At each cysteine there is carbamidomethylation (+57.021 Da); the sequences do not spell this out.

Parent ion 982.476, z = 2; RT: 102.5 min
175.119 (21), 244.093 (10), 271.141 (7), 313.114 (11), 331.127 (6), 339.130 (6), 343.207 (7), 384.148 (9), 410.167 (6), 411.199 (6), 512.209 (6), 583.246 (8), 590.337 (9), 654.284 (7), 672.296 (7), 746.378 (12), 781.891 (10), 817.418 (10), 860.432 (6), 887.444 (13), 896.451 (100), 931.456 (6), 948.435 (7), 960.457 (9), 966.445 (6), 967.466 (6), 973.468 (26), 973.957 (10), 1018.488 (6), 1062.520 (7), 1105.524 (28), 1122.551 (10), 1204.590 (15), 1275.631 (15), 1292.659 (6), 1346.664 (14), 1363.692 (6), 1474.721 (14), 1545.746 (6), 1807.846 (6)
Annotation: y1+ +R at 175.119 | y5+ at 590.337 | y11+ at 1122.551 | y13+ +AV at 1292.659 | y14+ +A at 1363.692 | y16++ +GA at 746.378 | y17++ +A at 781.891 | y18++ +A at 817.418 | y20++ +AS at 896.451 | b3+ +GDA at 244.093 | b4+ +S at 331.127 | b9+ at 672.296 | y9-NH3+ at 931.456 | y10-NH3+ at 1018.488 | y11-NH3+ at 1105.524 | y12-NH3+ at 1204.590 | y13-NH3+ at 1275.631 | y14-NH3+ at 1346.664 | y16-NH3+ at 1474.721 | y20-H2O++ at 887.444 | b4-H2O+ at 313.114 | b5-H2O+ at 384.148 | b7-H2O+ at 512.209 | b8-H2O+ at 583.246 | b9-H2O+ at 654.284 | precursor-H2O++ at 973.468 | precursor-NH3++ at 973.957 | internal AAGA at 271.141
First choice: GDASAAGAAAVSSAASETGTRR (0.90)
Modifications: none | Bonds covered: 10 of 21 | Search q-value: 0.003 | Source protein: Scaffold attachment factor B1 (Safb, D3YXK2) | Protein positions: 9-30 | Species: Mus musculus | Precursor neutral mass: 1962.937 Da

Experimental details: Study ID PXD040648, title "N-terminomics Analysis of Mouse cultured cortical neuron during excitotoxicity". Sample: Mus musculus. The study asks which neuronal proteins are proteolytically processed during glutamate-induced excitotoxicity, using N-terminomics (TAILS) on cultured mouse cortical neurons. Untreated neurons and neurons treated with 100 µM glutamate, with or without 20 µM calpeptin, for 30 or 240 min were differentially dimethyl-labelled and combined 1:1, in three biological replicates. These runs appear to be fractions of a calpeptin plus glutamate, 240 min, replicate 3 mix. Sample conditions: strain: C57BL/6; material: primary cortical neurons (embryonic, 7 days in vitro); medium: neurobasal medium with B27; extract: N-terminal peptide enrichment (TAILS); fraction: fraction 1. The protease used was trypsin. The instrument in this experiment was LTQ Orbitrap; ions were fragmented by HCD.